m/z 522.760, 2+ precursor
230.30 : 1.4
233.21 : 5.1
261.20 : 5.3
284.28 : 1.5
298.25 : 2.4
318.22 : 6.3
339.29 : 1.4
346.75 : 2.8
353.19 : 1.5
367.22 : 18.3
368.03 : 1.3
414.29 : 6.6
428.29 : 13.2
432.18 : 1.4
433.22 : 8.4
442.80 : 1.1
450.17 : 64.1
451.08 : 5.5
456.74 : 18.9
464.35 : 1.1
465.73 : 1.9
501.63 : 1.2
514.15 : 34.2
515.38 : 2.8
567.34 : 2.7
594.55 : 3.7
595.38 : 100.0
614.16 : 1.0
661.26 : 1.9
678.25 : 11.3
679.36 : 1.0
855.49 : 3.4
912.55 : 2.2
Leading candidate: [TMT6plex]-HPMPYGN, very high, 99%
Modifications: a TMT 6/10/11-plex tag on the N-terminus; Chemical formula: C44[13C]4H70N11[15N]O12S; Monoisotopic mass: 1043.5061 Da; Share of listed intensity explained: 87%; Cleavages seen: 6 of 6; Peptide ends: one end was not made by the enzyme; Residues the ladder does not order: none
Fragment annotation: 353.19 y3; 450.17 y4; 678.25 y6; 367.22 b1; 464.35 b2; 595.38 b3; 346.75 b4++; 855.49 b5; 428.29 b5++; 912.55 b6; 456.74 b6++; 433.22 y4-NH3; 339.29 a1; 567.34 a3; 514.15 prec-H2O++; 368.03 b1 isotope; 451.08 y4 isotope; 679.36 y6 isotope

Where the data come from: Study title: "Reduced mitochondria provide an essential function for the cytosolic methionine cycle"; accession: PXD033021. Source organism: Paratrimastix pyriformis. Enzyme used for proteolysis: trypsin. Precursors were fragmented using CID; instrument: Orbitrap Fusion. Fragments were measured at unit resolution, so match them within 0.5 m/z.